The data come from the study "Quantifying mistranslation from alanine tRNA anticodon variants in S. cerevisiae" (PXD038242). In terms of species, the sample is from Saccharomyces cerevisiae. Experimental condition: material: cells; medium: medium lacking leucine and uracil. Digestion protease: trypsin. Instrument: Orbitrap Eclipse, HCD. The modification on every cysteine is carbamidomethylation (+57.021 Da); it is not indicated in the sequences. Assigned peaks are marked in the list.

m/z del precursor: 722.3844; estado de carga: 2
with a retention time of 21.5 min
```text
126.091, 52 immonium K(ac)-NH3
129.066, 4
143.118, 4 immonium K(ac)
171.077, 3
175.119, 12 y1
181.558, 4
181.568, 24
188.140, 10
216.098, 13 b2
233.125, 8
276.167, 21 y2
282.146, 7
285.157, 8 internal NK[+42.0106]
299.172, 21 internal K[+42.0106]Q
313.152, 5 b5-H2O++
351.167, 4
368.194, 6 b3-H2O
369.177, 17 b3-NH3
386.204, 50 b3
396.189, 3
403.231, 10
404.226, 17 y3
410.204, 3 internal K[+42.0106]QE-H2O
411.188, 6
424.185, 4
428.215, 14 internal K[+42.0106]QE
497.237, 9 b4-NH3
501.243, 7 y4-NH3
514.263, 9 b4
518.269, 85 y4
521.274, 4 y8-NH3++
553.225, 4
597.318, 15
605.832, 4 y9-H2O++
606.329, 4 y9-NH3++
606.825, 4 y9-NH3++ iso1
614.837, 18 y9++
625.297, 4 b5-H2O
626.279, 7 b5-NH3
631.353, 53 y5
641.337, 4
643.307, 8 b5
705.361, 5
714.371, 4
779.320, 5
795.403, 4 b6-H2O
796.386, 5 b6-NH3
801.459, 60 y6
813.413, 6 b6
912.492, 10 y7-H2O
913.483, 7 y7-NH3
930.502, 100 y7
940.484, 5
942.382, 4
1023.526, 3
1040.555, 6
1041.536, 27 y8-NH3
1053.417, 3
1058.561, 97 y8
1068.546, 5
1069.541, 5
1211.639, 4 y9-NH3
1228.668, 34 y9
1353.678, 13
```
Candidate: TNK[+42.0106]QEK[+42.0106]INQTR, probability 0.90
PTMs: acetylation on K3 and acetylation on K6
Formula: C59H102N20O22
Monoisotopic mass: 1442.7478 Da
Mass error: +4.5 ppm
Bond coverage: 9 of 10
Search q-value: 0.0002
From protein: Multisubstrate pseudouridine synthase 7 (PUS7, Q08647)
Position in protein: 193-203
Protein's organism: Saccharomyces cerevisiae
Order taken from the database: T1-N2